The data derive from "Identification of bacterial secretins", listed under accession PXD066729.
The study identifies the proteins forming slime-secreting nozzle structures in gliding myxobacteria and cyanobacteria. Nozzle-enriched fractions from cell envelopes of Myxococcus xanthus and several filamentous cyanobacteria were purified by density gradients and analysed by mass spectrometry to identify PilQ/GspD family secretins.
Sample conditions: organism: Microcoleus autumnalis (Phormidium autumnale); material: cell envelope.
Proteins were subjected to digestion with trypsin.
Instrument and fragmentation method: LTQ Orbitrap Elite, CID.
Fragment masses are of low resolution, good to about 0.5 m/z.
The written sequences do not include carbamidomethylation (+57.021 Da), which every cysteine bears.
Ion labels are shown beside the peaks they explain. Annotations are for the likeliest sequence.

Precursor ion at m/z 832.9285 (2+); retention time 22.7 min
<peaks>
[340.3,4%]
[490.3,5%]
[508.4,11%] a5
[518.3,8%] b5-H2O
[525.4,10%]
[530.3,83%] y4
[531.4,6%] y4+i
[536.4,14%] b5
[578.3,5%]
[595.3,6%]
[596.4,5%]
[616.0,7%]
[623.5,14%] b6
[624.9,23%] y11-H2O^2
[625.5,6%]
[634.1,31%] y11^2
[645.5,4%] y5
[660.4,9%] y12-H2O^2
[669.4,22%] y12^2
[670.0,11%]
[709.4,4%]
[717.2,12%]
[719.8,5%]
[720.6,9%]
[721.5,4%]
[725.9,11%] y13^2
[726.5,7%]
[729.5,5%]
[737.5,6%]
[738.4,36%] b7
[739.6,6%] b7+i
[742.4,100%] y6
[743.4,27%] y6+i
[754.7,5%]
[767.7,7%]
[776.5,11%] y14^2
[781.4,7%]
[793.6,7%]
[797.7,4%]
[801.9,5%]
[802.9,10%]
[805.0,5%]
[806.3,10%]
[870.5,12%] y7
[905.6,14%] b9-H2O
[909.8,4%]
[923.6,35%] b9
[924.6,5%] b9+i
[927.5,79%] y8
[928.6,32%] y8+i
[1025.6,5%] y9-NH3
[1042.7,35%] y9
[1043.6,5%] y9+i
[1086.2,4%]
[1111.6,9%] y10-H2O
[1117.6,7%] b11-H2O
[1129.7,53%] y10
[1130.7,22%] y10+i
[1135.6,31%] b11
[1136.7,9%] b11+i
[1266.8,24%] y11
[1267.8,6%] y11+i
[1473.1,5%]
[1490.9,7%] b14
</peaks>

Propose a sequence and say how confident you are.
LTLAHSDGKPDAFHR (very strong)

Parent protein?
M18 family aminopeptidase (MXAN_2382, Q1D9S1, Myxococcus xanthus), residues 307 to 321.

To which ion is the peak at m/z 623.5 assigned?
The signal at m/z 623.5 corresponds to b6, namely the first 6 residues (LTLAHS), charge 1+.

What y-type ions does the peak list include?
y4, y5, y6, y7, y8, y9, y10, y11, y12, y13 and y14.

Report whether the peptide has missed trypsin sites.
Missed sites: 0.